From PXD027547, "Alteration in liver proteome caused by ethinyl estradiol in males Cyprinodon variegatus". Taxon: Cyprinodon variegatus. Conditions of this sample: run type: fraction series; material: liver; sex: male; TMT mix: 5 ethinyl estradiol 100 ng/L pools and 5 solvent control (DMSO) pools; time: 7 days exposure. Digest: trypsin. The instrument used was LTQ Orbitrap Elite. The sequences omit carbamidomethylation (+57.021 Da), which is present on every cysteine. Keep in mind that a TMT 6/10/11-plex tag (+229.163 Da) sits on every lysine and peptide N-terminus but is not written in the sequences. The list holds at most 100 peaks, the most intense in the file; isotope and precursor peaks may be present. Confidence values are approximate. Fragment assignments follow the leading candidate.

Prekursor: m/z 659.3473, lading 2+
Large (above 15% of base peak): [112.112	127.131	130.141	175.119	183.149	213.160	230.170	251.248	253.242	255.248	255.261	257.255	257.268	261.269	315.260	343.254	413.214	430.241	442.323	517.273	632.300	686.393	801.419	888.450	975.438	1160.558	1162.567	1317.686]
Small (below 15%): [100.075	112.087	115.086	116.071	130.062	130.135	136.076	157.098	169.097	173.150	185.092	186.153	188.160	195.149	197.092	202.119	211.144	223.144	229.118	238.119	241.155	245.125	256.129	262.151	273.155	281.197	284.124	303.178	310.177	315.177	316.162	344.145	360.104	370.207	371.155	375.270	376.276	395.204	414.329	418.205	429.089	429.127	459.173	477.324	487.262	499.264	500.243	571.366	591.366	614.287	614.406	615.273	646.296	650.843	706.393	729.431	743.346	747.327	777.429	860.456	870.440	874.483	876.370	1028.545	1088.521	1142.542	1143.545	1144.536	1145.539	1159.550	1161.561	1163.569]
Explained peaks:
| m/z | ion |
|---|---|
| 175.119 | y1 +R |
| 262.151 | y2 +S |
| 430.241 | y4 +PA |
| 517.273 | y5 +S |
| 632.300 | y6 +D |
| 747.327 | y7 +D |
| 876.370 | y8 +E |
| 975.438 | y9 +V |
| 343.254 | b1 +L |
| 442.323 | b2 +V |
| 571.366 | b3 +E |
| 686.393 | b4 +D |
| 801.419 | b5 +D |
| 888.450 | b6 +S |
| 245.125 | y2-NH3 |
| 315.177 | y3-H2O |
| 316.162 | y3-NH3 |
| 413.214 | y4-NH3 |
| 499.264 | y5-H2O |
| 500.243 | y5-NH3 |
| 614.287 | y6-H2O |
| 615.273 | y6-NH3 |
| 870.440 | b6-H2O |
| 315.260 | a1 |
| 414.329 | a2 |
| 860.456 | a6 |
| 1317.686 | precursor |
| 238.119 | internal-SPA-H2O |
| 256.129 | internal-SPA |
| 344.145 | internal-VED |
| 360.104 | internal-EDD |
| 371.155 | internal-DSPA |
| 459.173 | internal-VEDD |
| 112.087 | imm. R-NH3 |
| 230.170 | tag ion |
| 127.131 | reporter ion |
| 130.135 | reporter ion |
| 130.141 | reporter ion |
Rank 1: LVEDDSPASR
Match confidence: very strong
Chemical formula: C52[13C]4H93N14[15N]O21
Calculated mass: 1316.6775 Da
Cleavages seen: 8 of 9
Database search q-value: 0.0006
Organism: Cyprinodon variegatus
Order not fixed by the main ion series: P7-A8